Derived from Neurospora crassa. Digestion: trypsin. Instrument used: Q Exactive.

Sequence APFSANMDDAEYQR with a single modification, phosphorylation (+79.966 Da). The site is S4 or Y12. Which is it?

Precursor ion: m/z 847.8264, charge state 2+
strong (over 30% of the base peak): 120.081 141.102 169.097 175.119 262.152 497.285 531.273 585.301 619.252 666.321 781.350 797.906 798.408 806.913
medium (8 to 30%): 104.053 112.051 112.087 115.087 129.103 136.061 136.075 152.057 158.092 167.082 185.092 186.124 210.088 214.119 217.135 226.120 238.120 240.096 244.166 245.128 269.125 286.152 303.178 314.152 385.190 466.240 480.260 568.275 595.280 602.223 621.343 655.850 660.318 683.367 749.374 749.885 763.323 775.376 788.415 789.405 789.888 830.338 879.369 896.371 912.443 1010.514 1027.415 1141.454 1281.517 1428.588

The observation of y_5 at 666.321, y_6 at 781.350 and y_7 at 896.371 is consistent with S4 and inconsistent with Y12. Assigned site S4: APFS[+79.9663]ANMDDAEYQR.

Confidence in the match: very high, 99%
Annotation:
ion	m/z
y_1	175.12
y_2	303.18
y_3	466.24
y_4	595.28
y_5	666.32
y_6	781.35
y_7	896.37
y_8	1027.42
y_9	1141.45
b_2	169.10
y_1-NH3	158.09
y_2-NH3	286.15
y_11-H3PO4	1281.52
y_12-H3PO4	1428.59
b_4-H3PO4	385.19
a_2	141.10
imm. M	104.05
imm. R-NH3	112.09
imm. F	120.08
imm. Y	136.08